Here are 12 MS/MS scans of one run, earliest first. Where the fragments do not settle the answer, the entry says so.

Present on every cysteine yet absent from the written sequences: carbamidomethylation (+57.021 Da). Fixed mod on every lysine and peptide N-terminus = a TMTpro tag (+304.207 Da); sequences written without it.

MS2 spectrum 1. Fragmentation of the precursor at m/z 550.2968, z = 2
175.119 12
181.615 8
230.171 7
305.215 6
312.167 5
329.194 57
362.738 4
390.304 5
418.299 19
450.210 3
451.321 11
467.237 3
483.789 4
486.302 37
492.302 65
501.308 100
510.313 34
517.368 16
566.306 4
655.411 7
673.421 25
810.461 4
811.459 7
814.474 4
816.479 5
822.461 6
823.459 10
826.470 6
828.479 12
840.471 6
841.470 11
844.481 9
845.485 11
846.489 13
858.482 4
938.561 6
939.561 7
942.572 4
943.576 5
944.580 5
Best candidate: IVSS[Phospho]PGR (85%) / IVS[Phospho]SPGR (5%)
PTMs: phosphorylation on S4
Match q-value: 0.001
Species: Mus musculus
Peak assignments, taking the likeliest candidate:
175.119 12 y1
181.615 8 unknown
230.171 7 unknown
305.215 6 whole tag
312.167 5 y3-NH3
329.194 57 y3
362.738 4 unknown
390.304 5 a1
418.299 19 b1
450.210 3 unknown
451.321 11 unknown
467.237 3 unknown
483.789 4 unknown
486.302 37 unknown
492.302 65 unknown
501.308 100 parent-H3PO4++
510.313 34 unknown
517.368 16 b2
566.306 4 unknown
655.411 7 unknown
673.421 25 b4-H3PO4
810.461 4 unknown
811.459 7 unknown
814.474 4 unknown
816.479 5 unknown
822.461 6 unknown
823.459 10 unknown
826.470 6 unknown
828.479 12 unknown
840.471 6 unknown
841.470 11 unknown
844.481 9 unknown
845.485 11 unknown
846.489 13 unknown
858.482 4 unknown
938.561 6 unknown
939.561 7 unknown
942.572 4 unknown
943.576 5 unknown
944.580 5 unknown

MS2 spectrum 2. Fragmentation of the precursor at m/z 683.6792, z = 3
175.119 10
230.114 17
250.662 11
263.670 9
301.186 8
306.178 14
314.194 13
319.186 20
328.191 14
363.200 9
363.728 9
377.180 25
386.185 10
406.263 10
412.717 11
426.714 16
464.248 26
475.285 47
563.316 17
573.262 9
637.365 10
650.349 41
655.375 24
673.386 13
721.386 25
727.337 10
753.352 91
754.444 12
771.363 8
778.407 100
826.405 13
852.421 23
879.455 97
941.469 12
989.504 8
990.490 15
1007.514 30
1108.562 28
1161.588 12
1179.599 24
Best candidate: TS[Phospho]PTVATQTGASVTSTR (99%)
PTMs: phosphorylation on S2
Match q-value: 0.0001
Species: Mus musculus
Peak assignments:
175.119 10 y1
230.114 17 int(TQ)
250.662 11 unknown
263.670 9 unknown
301.186 8 unknown
306.178 14 unknown
314.194 13 unknown
319.186 20 unknown
328.191 14 unknown
363.200 9 y3
363.728 9 unknown
377.180 25 unknown
386.185 10 unknown
406.263 10 b1
412.717 11 unknown
426.714 16 unknown
464.248 26 y4
475.285 47 b2-H3PO4
563.316 17 y5
573.262 9 b2
637.365 10 unknown
650.349 41 y6
655.375 24 unknown
673.386 13 b4-H3PO4
721.386 25 y7
727.337 10 unknown
753.352 91 b4-H2O
754.444 12 unknown
771.363 8 b4
778.407 100 y8
826.405 13 unknown
852.421 23 b5-H2O
879.455 97 y9
941.469 12 b6
989.504 8 y10-H2O
990.490 15 y10-NH3
1007.514 30 y10
1108.562 28 y11
1161.588 12 y12-H2O
1179.599 24 y12

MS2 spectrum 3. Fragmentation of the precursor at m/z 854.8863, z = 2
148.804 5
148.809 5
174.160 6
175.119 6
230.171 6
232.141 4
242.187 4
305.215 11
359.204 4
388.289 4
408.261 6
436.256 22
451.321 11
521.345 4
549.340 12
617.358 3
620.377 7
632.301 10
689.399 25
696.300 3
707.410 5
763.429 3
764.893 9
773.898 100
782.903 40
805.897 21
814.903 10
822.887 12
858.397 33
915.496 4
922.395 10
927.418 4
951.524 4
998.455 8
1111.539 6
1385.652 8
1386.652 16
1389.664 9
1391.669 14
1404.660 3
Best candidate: MIAS[Phospho]PEGSETM[Oxidation]R (99%)
PTMs: phosphorylation on S4 and oxidation on M11
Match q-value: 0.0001
Species: Mus musculus
Peak assignments:
148.804 5 unknown
148.809 5 unknown
174.160 6 unknown
175.119 6 y1
230.171 6 unknown
232.141 4 unknown
242.187 4 unknown
305.215 11 whole tag
359.204 4 y3-CH4SO
388.289 4 unknown
408.261 6 a1
436.256 22 b1
451.321 11 unknown
521.345 4 a2
549.340 12 b2
617.358 3 unknown
620.377 7 b3
632.301 10 y6-CH4SO
689.399 25 b4-H3PO4
696.300 3 y6
707.410 5 unknown
763.429 3 unknown
764.893 9 unknown
773.898 100 unknown
782.903 40 unknown
805.897 21 parent-H3PO4++
814.903 10 unknown
822.887 12 parent-CH4SO++
858.397 33 y8-CH4SO
915.496 4 b6-H3PO4
922.395 10 y8
927.418 4 unknown
951.524 4 unknown
998.455 8 unknown
1111.539 6 unknown
1385.652 8 unknown
1386.652 16 unknown
1389.664 9 unknown
1391.669 14 unknown
1404.660 3 unknown

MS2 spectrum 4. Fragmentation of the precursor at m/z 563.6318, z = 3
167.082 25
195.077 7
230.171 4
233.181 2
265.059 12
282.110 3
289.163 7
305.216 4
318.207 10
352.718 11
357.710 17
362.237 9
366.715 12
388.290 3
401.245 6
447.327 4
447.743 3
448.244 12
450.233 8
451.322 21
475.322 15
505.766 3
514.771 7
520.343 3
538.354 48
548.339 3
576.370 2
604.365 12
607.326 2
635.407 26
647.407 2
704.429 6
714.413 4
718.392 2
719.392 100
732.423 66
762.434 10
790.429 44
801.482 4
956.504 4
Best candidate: GLEDAPS[Phospho]PSK (99%)
PTMs: phosphorylation on S7
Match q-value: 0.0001
Species: Mus musculus
Peak assignments:
167.082 25 unknown
195.077 7 unknown
230.171 4 unknown
233.181 2 unknown
265.059 12 int(PS[Phospho])
282.110 3 unknown
289.163 7 unknown
305.216 4 whole tag
318.207 10 y3++
352.718 11 y4-H3PO4++
357.710 17 unknown
362.237 9 b1
366.715 12 unknown
388.290 3 unknown
401.245 6 y5-H3PO4++
447.327 4 a2
447.743 3 unknown
448.244 12 unknown
450.233 8 y5++
451.322 21 y1
475.322 15 b2
505.766 3 unknown
514.771 7 unknown
520.343 3 y2-H2O
538.354 48 y2
548.339 3 unknown
576.370 2 a3
604.365 12 b3
607.326 2 unknown
635.407 26 y3
647.407 2 unknown
704.429 6 y4-H3PO4
714.413 4 unknown
718.392 2 unknown
719.392 100 b4
732.423 66 unknown
762.434 10 a5
790.429 44 b5
801.482 4 y5-H3PO4
956.504 4 b7-H3PO4

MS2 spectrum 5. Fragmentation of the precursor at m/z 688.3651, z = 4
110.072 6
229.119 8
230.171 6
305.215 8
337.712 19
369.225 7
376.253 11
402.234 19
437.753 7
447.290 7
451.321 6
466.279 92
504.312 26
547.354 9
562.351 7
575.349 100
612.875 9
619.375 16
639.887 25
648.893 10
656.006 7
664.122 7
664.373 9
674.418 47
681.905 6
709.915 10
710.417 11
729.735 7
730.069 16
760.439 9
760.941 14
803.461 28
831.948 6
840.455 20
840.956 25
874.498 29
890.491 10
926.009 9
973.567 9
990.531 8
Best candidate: AAGAVEAVCTGHTGKVS[Phospho]PPPR (98%)
PTMs: phosphorylation on S17
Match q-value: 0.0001
Species: Mus musculus
Peak assignments:
110.072 6 immonium H
229.119 8 int(VE)
230.171 6 unknown
305.215 8 whole tag
337.712 19 unknown
369.225 7 y3
376.253 11 b1
402.234 19 unknown
437.753 7 unknown
447.290 7 b2
451.321 6 unknown
466.279 92 y4
504.312 26 b3
547.354 9 a4
562.351 7 y8-H3PO4++
575.349 100 b4
612.875 9 y9-H3PO4++
619.375 16 unknown
639.887 25 unknown
648.893 10 unknown
656.006 7 unknown
664.122 7 unknown
664.373 9 unknown
674.418 47 b5
681.905 6 unknown
709.915 10 y11-H3PO4++
710.417 11 y11-H3PO4++ 13C
729.735 7 unknown
730.069 16 unknown
760.439 9 y12-H3PO4++
760.941 14 y12-H3PO4++ 13C
803.461 28 b6
831.948 6 unknown
840.455 20 y13-H3PO4++
840.956 25 y13-H3PO4++ 13C
874.498 29 b7
890.491 10 unknown
926.009 9 unknown
973.567 9 b8
990.531 8 unknown

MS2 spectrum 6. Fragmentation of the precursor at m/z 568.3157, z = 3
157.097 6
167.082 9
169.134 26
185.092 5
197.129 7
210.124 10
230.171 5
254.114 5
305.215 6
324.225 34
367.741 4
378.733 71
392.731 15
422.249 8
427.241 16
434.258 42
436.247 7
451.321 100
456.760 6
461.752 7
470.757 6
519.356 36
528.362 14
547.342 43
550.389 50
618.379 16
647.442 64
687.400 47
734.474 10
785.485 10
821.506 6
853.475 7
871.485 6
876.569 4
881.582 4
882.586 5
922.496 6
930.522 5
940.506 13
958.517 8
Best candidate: EIAS[Phospho]PSSPVK (99%)
PTMs: phosphorylation on S4
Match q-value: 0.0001
Species: Mus musculus
Peak assignments:
157.097 6 int(PS-CO)
167.082 9 int(PS-H2O)
169.134 26 int(PV-CO)
185.092 5 int(PS)
197.129 7 int(PV)
210.124 10 unknown
230.171 5 unknown
254.114 5 unknown
305.215 6 whole tag
324.225 34 y3++
367.741 4 y4++
378.733 71 unknown
392.731 15 unknown
422.249 8 unknown
427.241 16 unknown
434.258 42 b1
436.247 7 unknown
451.321 100 y1
456.760 6 unknown
461.752 7 unknown
470.757 6 unknown
519.356 36 unknown
528.362 14 unknown
547.342 43 b2
550.389 50 y2
618.379 16 b3
647.442 64 y3
687.400 47 b4-H3PO4
734.474 10 y4
785.485 10 unknown
821.506 6 y5
853.475 7 unknown
871.485 6 b6-H3PO4
876.569 4 unknown
881.582 4 unknown
882.586 5 unknown
922.496 6 unknown
930.522 5 unknown
940.506 13 unknown
958.517 8 b7-H3PO4

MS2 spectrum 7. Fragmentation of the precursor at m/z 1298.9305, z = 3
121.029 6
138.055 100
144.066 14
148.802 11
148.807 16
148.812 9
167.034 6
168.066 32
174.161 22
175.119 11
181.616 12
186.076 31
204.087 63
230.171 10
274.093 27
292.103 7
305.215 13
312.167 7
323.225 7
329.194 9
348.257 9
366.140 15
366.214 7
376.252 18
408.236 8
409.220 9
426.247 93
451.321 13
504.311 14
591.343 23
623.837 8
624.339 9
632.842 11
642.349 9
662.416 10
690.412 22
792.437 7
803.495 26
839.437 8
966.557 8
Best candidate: AQSVLYQSDLDESESCTAEDGATSRPLSS[Phospho]PPGR (85%) / AQSVLYQSDLDESESCTAEDGATSRPLS[Phospho]SPPGR (5%)
PTMs: phosphorylation on S29
Species: Mus musculus
Peak assignments, taking the likeliest candidate:
121.029 6 unknown
138.055 100 unknown
144.066 14 unknown
148.802 11 unknown
148.807 16 unknown
148.812 9 unknown
167.034 6 unknown
168.066 32 unknown
174.161 22 unknown
175.119 11 y1
181.616 12 unknown
186.076 31 unknown
204.087 63 unknown
230.171 10 unknown
274.093 27 unknown
292.103 7 unknown
305.215 13 whole tag
312.167 7 y3-NH3
323.225 7 unknown
329.194 9 y3
348.257 9 a1
366.140 15 unknown
366.214 7 unknown
376.252 18 b1
408.236 8 y4-H2O
409.220 9 y4-NH3
426.247 93 y4
451.321 13 unknown
504.311 14 b2
591.343 23 b3
623.837 8 unknown
624.339 9 unknown
632.842 11 y13-H3PO4++
642.349 9 unknown
662.416 10 a4
690.412 22 b4
792.437 7 y8-H3PO4
803.495 26 b5
839.437 8 unknown
966.557 8 b6

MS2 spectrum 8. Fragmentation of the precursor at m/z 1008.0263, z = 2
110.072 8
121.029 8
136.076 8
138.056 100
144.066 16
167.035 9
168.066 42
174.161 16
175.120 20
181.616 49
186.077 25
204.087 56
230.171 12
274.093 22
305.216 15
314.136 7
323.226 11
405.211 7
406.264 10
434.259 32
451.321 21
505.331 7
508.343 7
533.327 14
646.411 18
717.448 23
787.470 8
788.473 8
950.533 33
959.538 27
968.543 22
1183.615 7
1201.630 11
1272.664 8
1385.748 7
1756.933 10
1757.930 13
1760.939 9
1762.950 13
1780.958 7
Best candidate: EVLAS[Phospho]SQEALVVTER (50%) / EVLASS[Phospho]QEALVVTER (45%)
Species: Mus musculus
Peak assignments, taking the likeliest candidate:
110.072 8 unknown
121.029 8 unknown
136.076 8 unknown
138.056 100 unknown
144.066 16 unknown
167.035 9 unknown
168.066 42 unknown
174.161 16 unknown
175.120 20 y1
181.616 49 unknown
186.077 25 unknown
204.087 56 unknown
230.171 12 unknown
274.093 22 unknown
305.216 15 whole tag
314.136 7 unknown
323.226 11 unknown
405.211 7 y3
406.264 10 a1
434.259 32 b1
451.321 21 unknown
505.331 7 a2
508.343 7 unknown
533.327 14 b2
646.411 18 b3
717.448 23 b4
787.470 8 y7
788.473 8 y7 13C
950.533 33 unknown
959.538 27 unknown
968.543 22 unknown
1183.615 7 unknown
1201.630 11 unknown
1272.664 8 unknown
1385.748 7 unknown
1756.933 10 unknown
1757.930 13 unknown
1760.939 9 unknown
1762.950 13 unknown
1780.958 7 unknown

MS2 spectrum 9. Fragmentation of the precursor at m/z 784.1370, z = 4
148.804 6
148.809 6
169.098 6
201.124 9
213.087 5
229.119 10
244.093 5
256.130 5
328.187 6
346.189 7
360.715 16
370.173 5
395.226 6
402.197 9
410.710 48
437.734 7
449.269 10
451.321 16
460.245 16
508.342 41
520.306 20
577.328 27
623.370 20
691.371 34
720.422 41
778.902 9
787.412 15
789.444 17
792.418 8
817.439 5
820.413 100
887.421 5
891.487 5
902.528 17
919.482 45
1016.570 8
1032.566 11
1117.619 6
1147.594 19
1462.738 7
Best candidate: GSAGNEVIDLSDPASNSTNLS[Phospho]PDGK (99%)
PTMs: phosphorylation on S21
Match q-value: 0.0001
Species: Mus musculus
Peak assignments:
148.804 6 unknown
148.809 6 unknown
169.098 6 int(PA)
201.124 9 int(LS)
213.087 5 int(DP)
229.119 10 int(EV)
244.093 5 int(NE)
256.130 5 int(PAS)
328.187 6 int(VID)
346.189 7 unknown
360.715 16 y4++
370.173 5 int(PASN)
395.226 6 y5-H3PO4++
402.197 9 unknown
410.710 48 unknown
437.734 7 unknown
449.269 10 b2
451.321 16 y1
460.245 16 unknown
508.342 41 y2
520.306 20 b3
577.328 27 b4
623.370 20 y3
691.371 34 b5
720.422 41 y4
778.902 9 unknown
787.412 15 y13-H3PO4++
789.444 17 y5-H3PO4
792.418 8 a6
817.439 5 unknown
820.413 100 b6
887.421 5 y5
891.487 5 a7
902.528 17 y6-H3PO4
919.482 45 b7
1016.570 8 y7-H3PO4
1032.566 11 b8
1117.619 6 y8-H3PO4
1147.594 19 b9
1462.738 7 b12

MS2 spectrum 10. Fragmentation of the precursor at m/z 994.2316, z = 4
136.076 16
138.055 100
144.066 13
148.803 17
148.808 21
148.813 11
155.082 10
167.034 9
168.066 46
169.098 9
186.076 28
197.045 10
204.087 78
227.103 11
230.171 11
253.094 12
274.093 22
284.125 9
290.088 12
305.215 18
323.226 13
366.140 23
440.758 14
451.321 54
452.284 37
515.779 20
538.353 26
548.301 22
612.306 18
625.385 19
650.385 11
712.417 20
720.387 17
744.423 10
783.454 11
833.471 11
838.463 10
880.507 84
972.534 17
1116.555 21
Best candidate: FPTSTYDLS[Phospho]GPEGPGPFEASQSAESAVPASSSK (30%) / FPTSTYDLSGPEGPGPFEASQSAES[Phospho]AVPASSSK (20%) / FPTSTYDLSGPEGPGPFEAS[Phospho]QSAESAVPASSSK (20%) / FPTSTYDLSGPEGPGPFEASQS[Phospho]AESAVPASSSK (20%)
Species: Mus musculus
Peak assignments, taking the likeliest candidate:
136.076 16 immonium Y
138.055 100 unknown
144.066 13 unknown
148.803 17 unknown
148.808 21 unknown
148.813 11 unknown
155.082 10 unknown
167.034 9 unknown
168.066 46 unknown
169.098 9 unknown
186.076 28 unknown
197.045 10 unknown
204.087 78 unknown
227.103 11 unknown
230.171 11 unknown
253.094 12 unknown
274.093 22 unknown
284.125 9 int(GPE)
290.088 12 unknown
305.215 18 whole tag
323.226 13 unknown
366.140 23 unknown
440.758 14 y6++
451.321 54 y1
452.284 37 b1
515.779 20 unknown
538.353 26 y2
548.301 22 unknown
612.306 18 unknown
625.385 19 y3
650.385 11 b3
712.417 20 y4
720.387 17 unknown
744.423 10 unknown
783.454 11 y5
833.471 11 unknown
838.463 10 b5
880.507 84 y6
972.534 17 unknown
1116.555 21 b7

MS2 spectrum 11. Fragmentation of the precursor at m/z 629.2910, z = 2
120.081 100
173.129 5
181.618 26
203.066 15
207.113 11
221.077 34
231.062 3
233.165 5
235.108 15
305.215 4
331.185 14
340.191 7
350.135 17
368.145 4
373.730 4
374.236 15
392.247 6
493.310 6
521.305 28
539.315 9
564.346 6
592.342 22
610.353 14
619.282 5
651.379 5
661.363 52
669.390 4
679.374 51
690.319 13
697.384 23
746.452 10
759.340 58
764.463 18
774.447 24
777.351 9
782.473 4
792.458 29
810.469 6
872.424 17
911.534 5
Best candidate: S[Phospho]FASLFSD (99%)
PTMs: phosphorylation on S1
Peak assignments:
120.081 100 immonium F
173.129 5 unknown
181.618 26 unknown
203.066 15 y2-H2O
207.113 11 int(FS-CO)
221.077 34 y2
231.062 3 unknown
233.165 5 unknown
235.108 15 int(FS)
305.215 4 whole tag
331.185 14 unknown
340.191 7 unknown
350.135 17 y3-H2O
368.145 4 y3
373.730 4 unknown
374.236 15 unknown
392.247 6 unknown
493.310 6 unknown
521.305 28 b2-H3PO4
539.315 9 unknown
564.346 6 unknown
592.342 22 b3-H3PO4
610.353 14 unknown
619.282 5 b2
651.379 5 unknown
661.363 52 unknown
669.390 4 unknown
679.374 51 b4-H3PO4
690.319 13 b3
697.384 23 unknown
746.452 10 unknown
759.340 58 b4-H2O
764.463 18 unknown
774.447 24 unknown
777.351 9 b4
782.473 4 unknown
792.458 29 b5-H3PO4
810.469 6 unknown
872.424 17 b5-H2O
911.534 5 unknown

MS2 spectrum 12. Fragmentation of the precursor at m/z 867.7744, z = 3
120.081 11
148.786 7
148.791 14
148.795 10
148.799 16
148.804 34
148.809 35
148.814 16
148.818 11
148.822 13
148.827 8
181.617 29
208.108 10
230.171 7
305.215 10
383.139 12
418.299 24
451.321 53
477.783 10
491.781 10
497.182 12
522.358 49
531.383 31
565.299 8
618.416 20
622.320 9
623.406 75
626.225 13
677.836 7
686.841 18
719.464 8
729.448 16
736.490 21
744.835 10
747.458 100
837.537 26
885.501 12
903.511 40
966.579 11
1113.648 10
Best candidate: LISESS[Phospho]PM[Oxidation]NEFETLTAK (80%) / LISES[Phospho]SPM[Oxidation]NEFETLTAK (15%)
Species: Mus musculus
Peak assignments, taking the likeliest candidate:
120.081 11 immonium F
148.786 7 unknown
148.791 14 unknown
148.795 10 unknown
148.799 16 unknown
148.804 34 unknown
148.809 35 unknown
148.814 16 unknown
148.818 11 unknown
148.822 13 unknown
148.827 8 unknown
181.617 29 unknown
208.108 10 unknown
230.171 7 unknown
305.215 10 whole tag
383.139 12 unknown
418.299 24 b1
451.321 53 y1
477.783 10 unknown
491.781 10 unknown
497.182 12 unknown
522.358 49 y2
531.383 31 b2
565.299 8 unknown
618.416 20 b3
622.320 9 unknown
623.406 75 y3
626.225 13 unknown
677.836 7 unknown
686.841 18 unknown
719.464 8 y4-NH3
729.448 16 b4-H2O
736.490 21 y4
744.835 10 unknown
747.458 100 b4
837.537 26 y5
885.501 12 unknown
903.511 40 b6-H3PO4
966.579 11 y6
1113.648 10 y7

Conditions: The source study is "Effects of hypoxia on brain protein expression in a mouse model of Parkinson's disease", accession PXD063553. The sample derives from Mus musculus. The study tests whether chronic continuous hypoxia (11% oxygen) prevents neurodegeneration in a mouse Parkinson's disease model made by intrastriatal injection of alpha-synuclein preformed fibrils, with alpha-synuclein monomer as the control. Substantia nigra proteomes and phosphoproteomes from four groups (monomer or fibril injection, each under normoxia or hypoxia) were quantified by TMTpro multiplexing. Proteolytic enzyme: trypsin. Precursor fragmentation: HCD.